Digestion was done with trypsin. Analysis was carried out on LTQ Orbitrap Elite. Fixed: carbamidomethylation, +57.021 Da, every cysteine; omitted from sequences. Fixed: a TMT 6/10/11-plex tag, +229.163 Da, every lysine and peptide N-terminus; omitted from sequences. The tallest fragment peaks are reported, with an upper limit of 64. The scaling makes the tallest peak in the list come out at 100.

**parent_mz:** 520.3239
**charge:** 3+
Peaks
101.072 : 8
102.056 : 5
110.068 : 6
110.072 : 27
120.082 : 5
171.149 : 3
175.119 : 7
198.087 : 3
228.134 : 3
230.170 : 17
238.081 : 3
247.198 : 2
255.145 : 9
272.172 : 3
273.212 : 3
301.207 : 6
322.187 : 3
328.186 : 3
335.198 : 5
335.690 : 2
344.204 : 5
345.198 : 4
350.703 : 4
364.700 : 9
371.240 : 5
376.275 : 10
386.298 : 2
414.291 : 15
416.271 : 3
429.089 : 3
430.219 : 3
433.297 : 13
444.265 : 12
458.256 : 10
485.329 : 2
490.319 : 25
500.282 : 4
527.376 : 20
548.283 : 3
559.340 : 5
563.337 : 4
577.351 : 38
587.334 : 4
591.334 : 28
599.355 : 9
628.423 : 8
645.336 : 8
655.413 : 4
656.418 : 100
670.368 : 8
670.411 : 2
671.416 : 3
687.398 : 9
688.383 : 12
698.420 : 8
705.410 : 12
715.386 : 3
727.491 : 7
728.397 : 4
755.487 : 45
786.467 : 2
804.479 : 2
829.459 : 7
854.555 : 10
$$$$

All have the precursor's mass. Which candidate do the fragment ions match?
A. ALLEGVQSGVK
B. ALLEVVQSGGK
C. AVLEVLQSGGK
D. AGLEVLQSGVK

Answer: B, ALLEVVQSGGK. Matched ions (b and y): 5 for A, 12 for B, 7 for C and 2 for D.

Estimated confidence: secure
Peak annotations: 376.275: y1 +K; 433.297: y2 +G; 490.319: y3 +G; 577.351: y4 +S; 705.410: y5 +Q; 804.479: y6 +V; 301.207: b1 +A; 414.291: b2 +L; 527.376: b3 +L; 656.418: b4 +E; 755.487: b5 +V; 854.555: b6 +V; 416.271: y2-17; 559.340: y4-18; 687.398: y5-18; 688.383: y5-17; 344.204: y5-18^2+; 786.467: y6-18; 273.212: a1; 386.298: a2; 628.423: a4; 727.491: a5; 228.134: int VQ; 328.186: int EVV; 101.072: imm. Q; 102.056: imm. E; 230.170: cleaved tag